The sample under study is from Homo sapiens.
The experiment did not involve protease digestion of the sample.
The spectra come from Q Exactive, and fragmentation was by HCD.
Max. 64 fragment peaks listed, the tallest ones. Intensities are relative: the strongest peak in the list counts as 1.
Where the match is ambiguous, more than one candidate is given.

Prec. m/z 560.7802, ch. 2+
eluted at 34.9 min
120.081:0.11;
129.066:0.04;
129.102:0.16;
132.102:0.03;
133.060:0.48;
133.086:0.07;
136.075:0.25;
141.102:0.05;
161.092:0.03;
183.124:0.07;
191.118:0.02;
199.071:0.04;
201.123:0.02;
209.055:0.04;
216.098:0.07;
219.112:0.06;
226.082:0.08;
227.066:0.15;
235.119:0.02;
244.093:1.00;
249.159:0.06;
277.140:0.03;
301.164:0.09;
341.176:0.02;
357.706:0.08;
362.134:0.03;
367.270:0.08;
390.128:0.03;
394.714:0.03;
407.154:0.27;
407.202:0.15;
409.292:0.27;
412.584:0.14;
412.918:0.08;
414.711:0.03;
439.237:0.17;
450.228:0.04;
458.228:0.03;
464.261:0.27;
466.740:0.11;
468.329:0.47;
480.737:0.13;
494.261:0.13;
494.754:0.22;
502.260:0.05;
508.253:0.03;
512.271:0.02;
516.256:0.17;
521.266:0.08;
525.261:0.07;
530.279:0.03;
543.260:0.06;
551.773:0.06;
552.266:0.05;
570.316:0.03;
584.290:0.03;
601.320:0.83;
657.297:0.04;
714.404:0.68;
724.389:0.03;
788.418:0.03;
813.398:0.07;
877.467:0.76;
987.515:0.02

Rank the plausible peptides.
1. DQYLHRFAA, probability 99%

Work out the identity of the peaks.
161.092 -> y_2 +AA | 464.261 -> y_4 +RF | 601.320 -> y_5 +H | 301.164 -> y_5^2 | 714.404 -> y_6 +L | 357.706 -> y_6^2 | 877.467 -> y_7 +Y | 439.237 -> y_7^2 | 244.093 -> b_2 +DQ | 407.154 -> b_3 +Y | 657.297 -> b_5 +LH | 813.398 -> b_6 +R | 407.202 -> b_6^2 | 480.737 -> b_7^2 +F | 516.256 -> b_8^2 +A | 584.290 -> y_5-NH3 | 494.754 -> y_8-NH3^2 | 226.082 -> b_2-H2O | 227.066 -> b_2-NH3 | 390.128 -> b_3-NH3 | 216.098 -> a_2 | 551.773 -> prec-H2O^2 | 552.266 -> prec-NH3^2 | 191.118 -> internal FA-CO | 219.112 -> internal FA | 512.271 -> internal HRFA | 570.316 -> internal YLHR | 120.081 -> imm F | 136.075 -> imm Y

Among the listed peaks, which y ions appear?
y2, y4, y5, y6 and y7.

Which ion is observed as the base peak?
The ion b_2 gives the peak at m/z 244.093; it corresponds to the first 2 residues (DQ), charge 1+.

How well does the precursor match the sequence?
The error is -0.3 ppm relative to the theoretical m/z of 560.7803.

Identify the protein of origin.
Glucose-6-phosphate isomerase (GPI, P06744), residues 342 to 350.